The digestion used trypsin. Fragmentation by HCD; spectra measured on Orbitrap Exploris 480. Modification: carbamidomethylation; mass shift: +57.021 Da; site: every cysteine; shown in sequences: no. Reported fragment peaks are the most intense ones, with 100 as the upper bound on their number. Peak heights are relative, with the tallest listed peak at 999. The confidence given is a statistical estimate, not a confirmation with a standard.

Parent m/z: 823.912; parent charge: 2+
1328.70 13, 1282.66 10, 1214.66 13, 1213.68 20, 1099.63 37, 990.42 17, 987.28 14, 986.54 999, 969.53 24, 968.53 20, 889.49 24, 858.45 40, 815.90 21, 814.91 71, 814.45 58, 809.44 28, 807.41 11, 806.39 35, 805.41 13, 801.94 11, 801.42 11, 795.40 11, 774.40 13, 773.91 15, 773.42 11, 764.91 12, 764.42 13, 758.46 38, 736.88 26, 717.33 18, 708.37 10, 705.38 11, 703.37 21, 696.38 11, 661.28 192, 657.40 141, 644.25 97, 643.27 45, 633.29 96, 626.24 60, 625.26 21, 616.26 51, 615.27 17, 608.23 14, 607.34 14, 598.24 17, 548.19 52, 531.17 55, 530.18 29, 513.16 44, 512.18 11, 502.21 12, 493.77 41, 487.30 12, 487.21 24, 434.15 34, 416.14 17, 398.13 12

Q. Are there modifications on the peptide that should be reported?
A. No modifications to list.

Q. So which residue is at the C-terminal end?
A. K (lysine).

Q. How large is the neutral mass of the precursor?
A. Result 1645.809 Da; calc: (m/z − 1.00728) × 2.

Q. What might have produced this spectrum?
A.
- SSGSDNIPMTPSGLRK (0.99)

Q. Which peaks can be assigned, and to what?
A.
m/z 416.14: b5-H2O
m/z 434.15: b5
m/z 493.77: y9^2
m/z 530.18: b6-H2O
m/z 531.17: b6-NH3
m/z 548.19: b6
m/z 607.34: y11^2
m/z 633.29: a7
m/z 643.27: b7-H2O
m/z 644.25: b7-NH3
m/z 657.40: y6
m/z 661.28: b7
m/z 708.37: y13^2
m/z 736.88: y14^2
m/z 758.46: y7
m/z 814.91: prec-H2O^2
m/z 889.49: y8
m/z 968.53: y9-H2O
m/z 969.53: y9-NH3
m/z 986.54: y9
m/z 990.42: b10
m/z 1099.63: y10
m/z 1213.68: y11
m/z 1328.70: y12

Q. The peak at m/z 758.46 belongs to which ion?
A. Ion: y7. m/z: 758.46. Corresponds to the last 7 residues (TPSGLRK), charge 1+.

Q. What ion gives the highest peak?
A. For m/z 986.54, the assignment is y9: the last 9 residues (PMTPSGLRK), charge 1+.

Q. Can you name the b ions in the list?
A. b5, b6, b7 and b10.

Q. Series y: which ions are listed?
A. y6, y7, y8, y9, y10, y11, y12, y13 and y14.